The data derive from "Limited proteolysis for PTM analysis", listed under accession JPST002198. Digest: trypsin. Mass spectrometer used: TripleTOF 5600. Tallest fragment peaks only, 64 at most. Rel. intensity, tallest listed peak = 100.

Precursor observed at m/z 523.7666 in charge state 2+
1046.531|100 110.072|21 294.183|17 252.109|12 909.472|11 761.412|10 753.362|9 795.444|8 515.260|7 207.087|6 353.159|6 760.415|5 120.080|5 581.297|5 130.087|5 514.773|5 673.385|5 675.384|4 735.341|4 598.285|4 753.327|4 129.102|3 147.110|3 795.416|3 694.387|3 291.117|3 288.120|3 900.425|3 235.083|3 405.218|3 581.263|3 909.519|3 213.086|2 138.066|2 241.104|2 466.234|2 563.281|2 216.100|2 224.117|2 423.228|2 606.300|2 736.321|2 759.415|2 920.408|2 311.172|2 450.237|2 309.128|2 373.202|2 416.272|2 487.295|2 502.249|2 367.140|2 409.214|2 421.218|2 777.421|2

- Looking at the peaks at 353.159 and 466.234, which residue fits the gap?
  A residue mass of 113.084, that of leucine or isoleucine (L/I), matches the observed gap of 113.075.

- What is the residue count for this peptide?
  Peptide length = 9 residues.

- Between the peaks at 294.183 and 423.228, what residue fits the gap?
  Observed difference: 129.045. Matching residue: glutamate (E). Residue mass: 129.043.

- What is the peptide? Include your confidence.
  HNTLGTEFK
Posterior probability: 99%

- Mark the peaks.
  imm(H)	110.072
imm(F)	120.080
y1-H2O	129.102
y1-NH3	130.087
y1	147.110
internal NT	216.100
a2	224.117
b2-NH3	235.083
b2	252.109
internal GTE	288.120
y2	294.183
b3	353.159
y3-H2O	405.218
y3	423.228
b4	466.234
precursor-NH3(2+)	515.260
y5-H2O	563.281
y5	581.297
b6-H2O	606.300
y6	694.387
b7-H2O	735.341
b7-NH3	736.321
b7	753.362
y7-H2O	777.421
y7	795.416
b8	900.425
y8	909.472
precursor	1046.531